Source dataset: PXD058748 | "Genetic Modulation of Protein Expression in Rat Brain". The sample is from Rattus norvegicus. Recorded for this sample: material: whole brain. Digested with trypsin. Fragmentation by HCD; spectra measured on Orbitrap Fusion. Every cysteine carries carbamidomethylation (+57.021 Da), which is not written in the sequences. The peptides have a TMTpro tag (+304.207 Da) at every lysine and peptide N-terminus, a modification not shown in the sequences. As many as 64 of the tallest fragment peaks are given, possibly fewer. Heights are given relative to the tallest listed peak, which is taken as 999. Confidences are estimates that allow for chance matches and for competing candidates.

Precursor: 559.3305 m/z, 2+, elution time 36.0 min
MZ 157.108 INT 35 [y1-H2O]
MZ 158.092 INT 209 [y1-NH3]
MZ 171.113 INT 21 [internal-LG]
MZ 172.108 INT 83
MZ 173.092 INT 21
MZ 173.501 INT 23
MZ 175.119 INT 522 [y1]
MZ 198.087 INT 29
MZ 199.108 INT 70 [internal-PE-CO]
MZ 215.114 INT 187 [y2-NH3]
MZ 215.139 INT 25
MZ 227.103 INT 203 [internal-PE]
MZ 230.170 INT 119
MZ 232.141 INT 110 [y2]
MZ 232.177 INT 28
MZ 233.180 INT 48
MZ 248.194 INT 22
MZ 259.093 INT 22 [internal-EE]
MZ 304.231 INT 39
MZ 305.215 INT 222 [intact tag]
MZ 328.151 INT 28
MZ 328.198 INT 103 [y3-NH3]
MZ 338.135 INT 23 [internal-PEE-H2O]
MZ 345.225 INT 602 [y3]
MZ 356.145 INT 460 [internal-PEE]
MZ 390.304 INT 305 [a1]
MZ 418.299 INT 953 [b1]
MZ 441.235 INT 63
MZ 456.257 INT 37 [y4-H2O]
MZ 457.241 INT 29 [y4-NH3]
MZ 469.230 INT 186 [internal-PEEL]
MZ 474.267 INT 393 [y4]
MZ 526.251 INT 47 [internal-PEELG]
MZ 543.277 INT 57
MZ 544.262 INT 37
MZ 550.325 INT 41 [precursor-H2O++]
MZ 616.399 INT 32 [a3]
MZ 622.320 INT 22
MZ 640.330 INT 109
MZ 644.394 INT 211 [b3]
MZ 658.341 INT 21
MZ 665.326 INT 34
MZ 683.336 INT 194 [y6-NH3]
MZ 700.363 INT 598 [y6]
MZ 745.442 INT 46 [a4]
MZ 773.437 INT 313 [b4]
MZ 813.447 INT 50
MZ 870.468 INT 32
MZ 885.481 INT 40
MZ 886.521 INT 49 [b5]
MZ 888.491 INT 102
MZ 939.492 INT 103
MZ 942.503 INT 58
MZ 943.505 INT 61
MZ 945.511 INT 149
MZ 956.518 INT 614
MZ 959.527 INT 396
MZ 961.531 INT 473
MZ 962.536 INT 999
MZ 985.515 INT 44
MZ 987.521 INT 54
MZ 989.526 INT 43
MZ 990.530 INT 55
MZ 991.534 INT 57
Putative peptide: LPEELGR
Match probability: 80%
Next best: IPEELGR (confidence 10%); LPEEIGR (confidence 10%)
The I/L forms fit the peaks equally well.